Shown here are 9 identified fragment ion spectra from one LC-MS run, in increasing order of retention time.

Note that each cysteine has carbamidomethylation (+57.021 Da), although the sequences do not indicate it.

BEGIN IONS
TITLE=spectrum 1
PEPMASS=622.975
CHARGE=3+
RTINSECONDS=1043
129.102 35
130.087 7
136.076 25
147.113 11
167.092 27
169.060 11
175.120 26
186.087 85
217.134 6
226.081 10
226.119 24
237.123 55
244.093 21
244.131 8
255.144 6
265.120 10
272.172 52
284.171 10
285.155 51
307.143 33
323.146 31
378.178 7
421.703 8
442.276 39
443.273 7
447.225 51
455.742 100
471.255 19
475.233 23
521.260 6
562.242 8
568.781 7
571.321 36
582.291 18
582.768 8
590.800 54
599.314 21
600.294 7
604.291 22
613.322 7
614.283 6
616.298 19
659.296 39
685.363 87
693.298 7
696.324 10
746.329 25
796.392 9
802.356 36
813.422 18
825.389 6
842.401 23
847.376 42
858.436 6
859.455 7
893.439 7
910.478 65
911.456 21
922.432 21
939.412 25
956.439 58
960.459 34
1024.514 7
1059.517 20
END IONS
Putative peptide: KDQVQNENPQNEGIPR as its M+1 isotope
Certainty: almost certain
Molecular formula: C76H124N26O29; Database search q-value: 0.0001; Precursor neutral mass: 1865.903 Da (M+1 peak); Order not shown by the fragments: K1-D2, Q3-V4, N6-E7, G13-I14
Marked peaks: [(455.742, "y_8++"), (685.363, "y_6"), (910.478, "y_8"), (956.439, "b_8"), (272.172, "y_2"), (447.225, "y_8-NH3++"), (442.276, "y_4"), (571.321, "y_5"), (175.120, "y_1"), (939.412, "b_8-NH3"), (226.119, "b_2-H2O"), (842.401, "b_7"), (244.093, "internal DQ"), (599.314, "b_5"), (471.255, "b_4"), (582.291, "b_5-NH3"), (813.422, "y_7"), (696.324, "b_6-NH3"), (796.392, "y_7-NH3"), (582.768, "b_10-NH3++"), (421.703, "b_7++"), (244.131, "b_2"), (568.781, "y_10-NH3++"), (893.439, "y_8-NH3"), (1024.514, "y_9"), (825.389, "b_7-NH3"), (255.144, "y_2-NH3")]

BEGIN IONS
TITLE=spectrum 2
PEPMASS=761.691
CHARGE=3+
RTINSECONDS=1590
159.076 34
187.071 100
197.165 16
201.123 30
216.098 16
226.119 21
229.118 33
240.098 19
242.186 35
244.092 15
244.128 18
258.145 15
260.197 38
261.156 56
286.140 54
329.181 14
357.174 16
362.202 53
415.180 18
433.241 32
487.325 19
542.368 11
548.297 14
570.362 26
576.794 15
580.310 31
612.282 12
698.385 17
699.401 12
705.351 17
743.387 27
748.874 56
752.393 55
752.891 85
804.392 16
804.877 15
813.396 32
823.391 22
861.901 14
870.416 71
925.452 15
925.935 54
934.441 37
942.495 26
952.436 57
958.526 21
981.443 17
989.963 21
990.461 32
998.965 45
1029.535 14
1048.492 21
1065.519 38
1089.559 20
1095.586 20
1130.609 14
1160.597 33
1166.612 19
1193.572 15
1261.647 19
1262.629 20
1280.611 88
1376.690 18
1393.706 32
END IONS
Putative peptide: GEVEQNESNEAHDQEVNILK as its M+1 isotope
Certainty: almost certain
Molecular formula: C93H148N28O39; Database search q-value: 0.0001; Precursor neutral mass: 2282.051 Da (M+1 peak); Order not shown by the fragments: G1-E2, N9-E10, D13-V16, N17-I18, L19-K20
Marked peaks: [(187.071, "b_2"), (870.416, "y_15++"), (748.874, "y_13++"), (925.935, "y_16-NH3++"), (286.140, "b_3"), (998.965, "y_17++"), (260.197, "y_2"), (934.441, "y_16++"), (242.186, "y_2-H2O"), (159.076, "a_2"), (229.118, "internal EV"), (990.461, "y_17-NH3++"), (813.396, "y_14++"), (201.123, "internal EV-CO"), (989.963, "y_17-H2O++"), (958.526, "y_8"), (1048.492, "y_18++"), (1095.586, "y_9"), (487.325, "y_4"), (1166.612, "y_10"), (415.180, "b_4"), (705.351, "y_12++"), (216.098, "internal NE-CO"), (357.174, "internal VEQ"), (804.392, "y_14-H2O++"), (244.092, "internal NE"), (925.452, "y_16-H2O++"), (258.145, "a_3"), (804.877, "y_14-NH3++"), (548.297, "y_9++"), (861.901, "y_15-NH3++")]

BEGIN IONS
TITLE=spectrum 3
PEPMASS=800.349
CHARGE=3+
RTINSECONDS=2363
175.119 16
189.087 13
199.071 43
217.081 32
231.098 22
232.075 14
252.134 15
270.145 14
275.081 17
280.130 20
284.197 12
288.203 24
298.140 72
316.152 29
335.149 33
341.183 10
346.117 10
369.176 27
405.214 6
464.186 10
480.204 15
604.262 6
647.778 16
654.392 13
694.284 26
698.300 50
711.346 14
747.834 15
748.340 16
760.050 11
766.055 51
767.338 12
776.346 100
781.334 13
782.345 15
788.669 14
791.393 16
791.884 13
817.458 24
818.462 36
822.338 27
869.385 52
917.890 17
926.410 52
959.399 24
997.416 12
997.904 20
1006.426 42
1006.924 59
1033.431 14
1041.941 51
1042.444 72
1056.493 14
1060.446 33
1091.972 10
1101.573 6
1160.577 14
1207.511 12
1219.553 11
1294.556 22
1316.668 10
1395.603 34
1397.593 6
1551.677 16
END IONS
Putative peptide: ESVACNWGVTSFTHQTEECR as its M+1 isotope
Certainty: almost certain
Molecular formula: C99H148N30O36S2; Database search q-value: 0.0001; Precursor neutral mass: 2398.025 Da (M+1 peak); Order not shown by the fragments: E1-S2, T16-E17
Marked peaks: [(776.346, "y_13++"), (1042.444, "y_8-H2O"), (298.140, "b_3-H2O"), (1006.924, "y_16++ iso1"), (926.410, "y_15++"), (869.385, "y_14++"), (1041.941, "y_17++"), (698.300, "y_11++"), (199.071, "b_2-H2O"), (1006.426, "y_16++"), (1395.603, "y_11"), (335.149, "y_2"), (1060.446, "y_8"), (217.081, "b_2"), (316.152, "b_3"), (369.176, "b_4-H2O"), (822.338, "y_6"), (694.284, "y_5"), (959.399, "y_7"), (1294.556, "y_10"), (231.098, "internal TE"), (997.904, "y_16-NH3++"), (917.890, "y_15-NH3++"), (275.081, "internal CN"), (647.778, "y_10++"), (1551.677, "y_13"), (748.340, "y_12++ iso1"), (175.119, "y_1"), (747.834, "y_12++"), (480.204, "y_7++"), (1033.431, "y_17-NH3++"), (232.075, "internal AC"), (189.087, "a_2"), (1207.511, "y_9"), (767.338, "y_13-H2O++"), (997.416, "y_16-H2O++"), (464.186, "y_3"), (346.117, "internal ACN"), (604.262, "y_9++")]

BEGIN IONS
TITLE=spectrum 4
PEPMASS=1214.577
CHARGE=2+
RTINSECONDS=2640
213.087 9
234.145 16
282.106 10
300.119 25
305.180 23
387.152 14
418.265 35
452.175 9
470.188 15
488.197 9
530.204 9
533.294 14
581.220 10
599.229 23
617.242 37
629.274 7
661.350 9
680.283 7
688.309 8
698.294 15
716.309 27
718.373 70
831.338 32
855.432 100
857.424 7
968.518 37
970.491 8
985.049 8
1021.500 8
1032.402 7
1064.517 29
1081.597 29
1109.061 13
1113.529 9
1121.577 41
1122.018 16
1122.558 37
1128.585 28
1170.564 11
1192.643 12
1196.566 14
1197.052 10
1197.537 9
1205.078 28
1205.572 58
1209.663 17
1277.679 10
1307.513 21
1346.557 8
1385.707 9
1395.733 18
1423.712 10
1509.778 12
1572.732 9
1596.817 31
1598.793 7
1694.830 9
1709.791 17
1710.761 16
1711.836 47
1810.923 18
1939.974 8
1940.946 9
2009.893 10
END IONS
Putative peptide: SPDSTEVDSNWQLIHGQDLASK as its M+1 isotope
Certainty: almost certain
Molecular formula: C103H159N29O39; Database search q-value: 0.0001; Precursor neutral mass: 2427.139 Da (M+1 peak); Order not shown by the fragments: S21-K22
Marked peaks: [(855.432, "y_8"), (718.373, "y_7"), (1205.572, "precursor-NH3++"), (1711.836, "y_15"), (617.242, "b_6"), (968.518, "y_9"), (418.265, "y_4"), (831.338, "b_8"), (1596.817, "y_14"), (1064.517, "y_19++"), (1081.597, "y_10"), (1205.078, "precursor-H2O++"), (716.309, "b_7"), (300.119, "b_3"), (599.229, "b_6-H2O"), (305.180, "y_3"), (1395.733, "y_12"), (1810.923, "y_16"), (1209.663, "y_11"), (1709.791, "b_15"), (234.145, "y_2"), (1122.018, "y_20++"), (470.188, "b_5-H2O"), (698.294, "b_7-H2O"), (387.152, "b_4"), (533.294, "y_5"), (1509.778, "y_13"), (1192.643, "y_11-NH3"), (1170.564, "y_21++"), (282.106, "b_3-H2O"), (2009.893, "b_18"), (1694.830, "y_15-NH3"), (661.350, "y_6"), (1113.529, "y_20-NH3++"), (213.087, "internal PD"), (1572.732, "b_14"), (488.197, "b_5"), (1939.974, "y_17"), (1346.557, "b_12"), (970.491, "y_17++"), (1032.402, "b_10"), (629.274, "internal PDSTEV")]

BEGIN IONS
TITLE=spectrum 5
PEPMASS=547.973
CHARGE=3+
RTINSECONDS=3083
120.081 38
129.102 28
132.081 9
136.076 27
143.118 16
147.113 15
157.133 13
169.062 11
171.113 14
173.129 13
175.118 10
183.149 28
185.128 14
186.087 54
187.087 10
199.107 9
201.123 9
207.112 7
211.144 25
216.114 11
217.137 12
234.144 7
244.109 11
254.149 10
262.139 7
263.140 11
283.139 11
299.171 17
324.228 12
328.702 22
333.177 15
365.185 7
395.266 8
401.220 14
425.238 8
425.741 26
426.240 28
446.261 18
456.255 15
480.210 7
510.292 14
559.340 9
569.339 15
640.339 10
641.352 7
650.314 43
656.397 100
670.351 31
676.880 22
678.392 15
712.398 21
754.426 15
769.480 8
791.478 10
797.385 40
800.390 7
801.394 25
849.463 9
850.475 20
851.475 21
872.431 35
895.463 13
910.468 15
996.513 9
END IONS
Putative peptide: KQGGLGEMAIPLLADK as its M+1 isotope
Certainty: almost certain
Molecular formula: C72H125N19O22S; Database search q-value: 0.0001; Precursor neutral mass: 1640.897 Da (M+1 peak); Order not shown by the fragments: K1-E7
Marked peaks: [(656.397, "y_6"), (120.081, "b_2-H2O++"), (872.431, "b_9"), (670.351, "b_7"), (129.102, "y_1-H2O"), (801.394, "b_8"), (328.702, "y_6++"), (446.261, "y_4"), (147.113, "y_1"), (333.177, "y_3"), (510.292, "internal PLLAD"), (324.228, "internal IPL"), (559.340, "y_5"), (769.480, "y_7"), (395.266, "internal AIPL"), (262.139, "y_2")]

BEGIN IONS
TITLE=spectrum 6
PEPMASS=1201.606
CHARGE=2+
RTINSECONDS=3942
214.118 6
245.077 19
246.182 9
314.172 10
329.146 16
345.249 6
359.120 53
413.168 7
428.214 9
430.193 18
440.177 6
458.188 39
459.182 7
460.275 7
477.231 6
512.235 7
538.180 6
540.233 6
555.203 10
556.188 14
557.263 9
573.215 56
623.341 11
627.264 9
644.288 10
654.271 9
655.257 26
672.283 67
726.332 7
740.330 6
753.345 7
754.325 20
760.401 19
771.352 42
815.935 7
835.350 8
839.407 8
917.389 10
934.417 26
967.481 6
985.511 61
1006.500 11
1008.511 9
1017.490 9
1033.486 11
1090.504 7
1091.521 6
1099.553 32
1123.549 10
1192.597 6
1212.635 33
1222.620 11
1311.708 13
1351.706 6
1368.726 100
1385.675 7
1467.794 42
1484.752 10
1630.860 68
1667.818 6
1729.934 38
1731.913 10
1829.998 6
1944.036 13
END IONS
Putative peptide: DENVDVVYVGVLNPQHYDVVK as its M+1 isotope
Certainty: almost certain
Molecular formula: C108H165N27O35; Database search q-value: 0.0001; Precursor neutral mass: 2401.197 Da (M+1 peak); Order not shown by the fragments: D1-E2, P14-Q15, V20-K21
Marked peaks: [(1368.726, "y_12"), (1630.860, "y_14"), (672.283, "b_6"), (985.511, "y_8"), (573.215, "b_5"), (359.120, "b_3"), (1467.794, "y_13"), (771.352, "b_7"), (458.188, "b_4"), (1729.934, "y_15"), (1212.635, "y_10"), (1099.553, "y_9"), (655.257, "b_6-NH3"), (934.417, "b_8"), (754.325, "b_7-NH3"), (760.401, "y_6"), (245.077, "b_2"), (430.193, "a_4"), (329.146, "internal NVD"), (556.188, "b_5-NH3"), (1944.036, "y_17"), (1311.708, "y_11"), (623.341, "y_5"), (1033.486, "b_9"), (555.203, "b_5-H2O"), (644.288, "a_6"), (917.389, "b_8-NH3"), (314.172, "internal VDV"), (428.214, "internal NVDV"), (654.271, "b_6-H2O"), (246.182, "y_2"), (753.345, "b_7-H2O"), (1090.504, "b_10"), (815.935, "y_14++"), (460.275, "y_4"), (1351.706, "y_12-NH3"), (477.231, "internal DVVY"), (1192.597, "precursor-NH3++"), (440.177, "b_4-H2O"), (345.249, "y_3"), (214.118, "internal NV")]

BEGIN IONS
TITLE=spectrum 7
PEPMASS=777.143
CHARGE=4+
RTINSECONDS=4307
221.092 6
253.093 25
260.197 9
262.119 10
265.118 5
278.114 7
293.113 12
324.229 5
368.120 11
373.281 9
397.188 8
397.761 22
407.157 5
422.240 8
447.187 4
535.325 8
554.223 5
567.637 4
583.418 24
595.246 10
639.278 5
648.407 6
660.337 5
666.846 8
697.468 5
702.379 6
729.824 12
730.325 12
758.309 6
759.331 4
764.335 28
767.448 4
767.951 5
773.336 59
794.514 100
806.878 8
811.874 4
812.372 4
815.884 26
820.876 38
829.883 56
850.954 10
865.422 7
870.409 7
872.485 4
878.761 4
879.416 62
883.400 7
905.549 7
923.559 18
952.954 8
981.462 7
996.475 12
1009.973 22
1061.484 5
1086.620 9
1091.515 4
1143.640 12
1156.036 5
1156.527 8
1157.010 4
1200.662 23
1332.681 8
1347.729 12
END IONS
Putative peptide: DHDGGLYFRPQGDSIVFGGYEPNPILLK as its M+1 isotope
Certainty: almost certain
Molecular formula: C143H210N36O42; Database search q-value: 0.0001; Precursor neutral mass: 3104.543 Da (M+1 peak); Order not shown by the fragments: D1-H2, G4-L6, F8-R9, P10-D13, P24-I25, L27-K28
Marked peaks: [(794.514, "y_7"), (879.416, "b_16++"), (773.336, "b_14++"), (829.883, "b_15++"), (820.876, "b_15-H2O++"), (764.335, "b_14-H2O++"), (253.093, "b_2"), (583.418, "y_5"), (1200.662, "y_11"), (397.761, "y_7++"), (1009.973, "b_19++"), (923.559, "y_8"), (293.113, "internal YE"), (1143.640, "y_10"), (730.325, "b_13++ iso1"), (1347.729, "y_12"), (729.824, "b_13++"), (368.120, "b_3"), (595.246, "b_6"), (262.119, "internal FGG"), (1086.620, "y_9"), (260.197, "y_2"), (373.281, "y_3"), (422.240, "internal PNPI"), (535.325, "internal PNPIL"), (1156.527, "b_21++ iso1"), (952.954, "b_17++"), (905.549, "y_8-H2O"), (981.462, "b_18++"), (870.409, "b_16-H2O++"), (278.114, "internal GGY"), (648.407, "internal PNPILL"), (758.309, "b_7"), (221.092, "internal GY"), (324.229, "internal PIL"), (1061.484, "b_9"), (697.468, "y_6"), (407.157, "internal GGYE"), (1156.036, "b_21++"), (265.118, "internal YE-CO"), (447.187, "internal GYEP")]

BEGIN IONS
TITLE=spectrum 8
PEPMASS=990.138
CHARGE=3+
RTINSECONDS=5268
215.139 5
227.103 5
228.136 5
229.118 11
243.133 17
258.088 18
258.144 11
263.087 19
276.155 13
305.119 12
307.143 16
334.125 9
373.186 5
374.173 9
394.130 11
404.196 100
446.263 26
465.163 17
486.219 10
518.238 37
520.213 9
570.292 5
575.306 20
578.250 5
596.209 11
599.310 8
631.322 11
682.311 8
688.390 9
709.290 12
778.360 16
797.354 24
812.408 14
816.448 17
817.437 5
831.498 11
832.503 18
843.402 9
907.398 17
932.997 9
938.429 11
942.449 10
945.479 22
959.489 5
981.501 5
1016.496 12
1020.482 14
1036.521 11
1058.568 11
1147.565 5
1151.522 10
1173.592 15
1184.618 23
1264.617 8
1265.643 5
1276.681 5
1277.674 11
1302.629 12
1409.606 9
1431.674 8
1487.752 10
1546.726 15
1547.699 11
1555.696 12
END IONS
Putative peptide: IEENLNVFDFSLDEEDLEQLEGLEK as its M+1 isotope
Certainty: almost certain
Molecular formula: C130H199N29O50; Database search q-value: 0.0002; Precursor neutral mass: 2967.392 Da (M+1 peak); Order not shown by the fragments: I1-E2, E3-N4, N6-V7, D9-L12, G22-L23, E24-K25
Marked peaks: [(446.263, "y_4"), (945.479, "y_8"), (575.306, "y_5"), (243.133, "b_2"), (816.448, "y_7"), (1546.726, "y_13"), (1173.592, "y_10"), (812.408, "b_7"), (276.155, "y_2"), (1302.629, "y_11"), (258.144, "y_2-H2O"), (938.429, "y_16-H2O++"), (1058.568, "y_9"), (942.449, "b_8-NH3"), (486.219, "b_4"), (688.390, "y_6"), (599.310, "b_5"), (1431.674, "y_12"), (215.139, "a_2"), (959.489, "b_8")]

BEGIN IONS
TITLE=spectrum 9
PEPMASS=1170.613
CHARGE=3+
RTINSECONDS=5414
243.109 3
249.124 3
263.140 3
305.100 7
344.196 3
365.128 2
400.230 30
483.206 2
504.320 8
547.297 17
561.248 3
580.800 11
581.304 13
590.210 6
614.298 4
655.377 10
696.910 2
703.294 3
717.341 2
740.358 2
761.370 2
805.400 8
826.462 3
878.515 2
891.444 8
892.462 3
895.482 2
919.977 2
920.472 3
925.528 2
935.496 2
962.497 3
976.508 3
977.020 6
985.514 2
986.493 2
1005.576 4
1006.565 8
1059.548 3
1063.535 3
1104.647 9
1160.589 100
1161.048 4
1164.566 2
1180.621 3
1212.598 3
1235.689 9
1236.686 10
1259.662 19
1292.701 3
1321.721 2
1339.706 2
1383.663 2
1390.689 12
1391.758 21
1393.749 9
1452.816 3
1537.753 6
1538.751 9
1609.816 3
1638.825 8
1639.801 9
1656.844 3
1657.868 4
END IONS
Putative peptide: IVFLHGPIQVMGVGCFLTFMVPTACALFPQR as its M+3 isotope
Certainty: highly likely
Molecular formula: C163H252N40O38S4; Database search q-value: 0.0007; Precursor neutral mass: 3508.817 Da (M+3 peak); Order not shown by the fragments: I1-Q9, V13-L17, C25-L27, P29-R31
Marked peaks: [(1160.589, "y_10"), (400.230, "y_3"), (1259.662, "y_11"), (547.297, "y_4"), (581.304, "y_10++ iso1"), (1390.689, "y_12"), (580.800, "y_10++"), (1236.686, "b_11 iso1"), (1538.751, "y_13 iso1"), (1104.647, "b_10"), (1235.689, "b_11"), (1638.825, "y_14"), (891.444, "y_7"), (1537.753, "y_13"), (977.020, "b_18-NH3++"), (614.298, "internal PTACAL"), (1657.868, "b_30-H2O++"), (1005.576, "b_9"), (1292.701, "b_12"), (976.508, "b_18-H2O++"), (962.497, "y_8"), (1063.535, "y_9"), (249.124, "internal TF"), (365.128, "internal GCF"), (985.514, "b_18++")]

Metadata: In terms of species, the sample is from Psylliodes chrysocephalus. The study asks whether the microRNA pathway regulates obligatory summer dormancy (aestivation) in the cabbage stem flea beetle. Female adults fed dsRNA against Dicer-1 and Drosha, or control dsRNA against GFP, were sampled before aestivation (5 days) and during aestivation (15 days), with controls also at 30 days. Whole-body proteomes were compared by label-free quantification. The sample: material: whole body, adult females (pool of 4). Proteins were digested with trypsin. Note that the data were acquired on Q Exactive with HCD fragmentation.